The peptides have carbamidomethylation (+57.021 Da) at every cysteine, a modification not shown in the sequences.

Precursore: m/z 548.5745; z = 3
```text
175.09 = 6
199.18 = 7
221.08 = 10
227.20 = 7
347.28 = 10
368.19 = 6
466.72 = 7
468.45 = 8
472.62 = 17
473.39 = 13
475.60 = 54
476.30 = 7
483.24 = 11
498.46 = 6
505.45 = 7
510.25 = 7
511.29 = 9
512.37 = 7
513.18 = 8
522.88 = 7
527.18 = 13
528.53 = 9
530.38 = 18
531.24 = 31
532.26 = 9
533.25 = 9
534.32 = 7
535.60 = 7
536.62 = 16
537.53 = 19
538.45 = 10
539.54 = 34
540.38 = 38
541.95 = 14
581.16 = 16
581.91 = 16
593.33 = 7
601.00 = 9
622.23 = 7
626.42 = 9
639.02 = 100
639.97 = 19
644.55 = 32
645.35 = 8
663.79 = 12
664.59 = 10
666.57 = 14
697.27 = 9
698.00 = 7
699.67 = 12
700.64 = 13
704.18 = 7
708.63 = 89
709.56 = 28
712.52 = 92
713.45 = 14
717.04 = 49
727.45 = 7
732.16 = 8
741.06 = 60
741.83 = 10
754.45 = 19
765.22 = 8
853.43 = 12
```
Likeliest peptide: YGFN[+0.9840]SEGHEAVYNR
Confidence in the match: probable
Competing matches: none found
PTMs: deamidation on N4; Elemental formula: C72H98N20O25; Precursor error: +0.3 ppm; Intensity explained: 32%; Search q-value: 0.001; Neutral mass: 1642.702 Da
Ion assignments: 175.09 y1, 622.23 y5, 581.16 y10^2, 639.02 y11^2, 712.52 y12^2, 475.60 y12^3, 741.06 y13^2, 221.08 b2, 368.19 b3, 483.24 b4

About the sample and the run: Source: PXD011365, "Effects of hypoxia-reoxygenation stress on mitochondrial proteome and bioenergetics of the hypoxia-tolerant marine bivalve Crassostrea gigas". This one is from Magallana gigas. The sample: material: gill mitochondria; extract: phosphoprotein-enriched mitochondrial proteins. Proteolytic enzyme: trypsin. The fragmentation method was CID. MS2 resolution: low (0.5 m/z tolerance).